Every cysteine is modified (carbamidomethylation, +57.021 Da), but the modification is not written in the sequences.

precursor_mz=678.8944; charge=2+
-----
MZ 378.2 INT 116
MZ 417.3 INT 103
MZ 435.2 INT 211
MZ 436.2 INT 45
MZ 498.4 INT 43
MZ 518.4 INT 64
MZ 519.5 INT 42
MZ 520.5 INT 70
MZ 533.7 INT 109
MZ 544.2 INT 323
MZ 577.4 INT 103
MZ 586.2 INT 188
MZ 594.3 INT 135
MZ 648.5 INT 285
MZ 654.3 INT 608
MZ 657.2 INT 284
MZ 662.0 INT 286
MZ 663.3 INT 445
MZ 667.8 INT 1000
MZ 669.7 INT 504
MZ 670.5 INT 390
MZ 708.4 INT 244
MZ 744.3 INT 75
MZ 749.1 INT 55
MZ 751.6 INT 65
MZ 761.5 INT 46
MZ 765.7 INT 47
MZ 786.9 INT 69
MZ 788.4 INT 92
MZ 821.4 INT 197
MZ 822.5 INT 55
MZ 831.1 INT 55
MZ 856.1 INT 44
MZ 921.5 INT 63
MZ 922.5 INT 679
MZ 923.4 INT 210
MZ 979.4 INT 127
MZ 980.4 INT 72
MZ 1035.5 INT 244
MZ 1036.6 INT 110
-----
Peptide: ANK(+8.01)ITITNDK(+8.01)GR(+10.01) - 98%
Modifications: a heavy SILAC label on K3, a heavy SILAC label on K10 and a heavy SILAC label on R12; Chemical formula: C37[13C]18H99N11[15N]8O19; Intensity explained: 38%; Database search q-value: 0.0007
Fragment annotation:
ion	m/z
y3	378.2
b4-H2O	417.3
b4	435.2
b4 isotope	436.2
y10-H2O++	577.4
precursor-H2O++	669.7
y6	708.4
y7	821.4
y7 isotope	822.5
y8	922.5
y8 isotope	923.4
b9	979.4
b9 isotope	980.4
y9	1035.5
y9 isotope	1036.6

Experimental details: The sample material stems from Homo sapiens. Experimental condition: strain: 293T; material: cell lysate; extract: streptavidin affinity purification. The proteins underwent trypsin digestion. Source instrument: LTQ Orbitrap Velos. Fragments were measured at unit resolution, so match them within 0.5 m/z.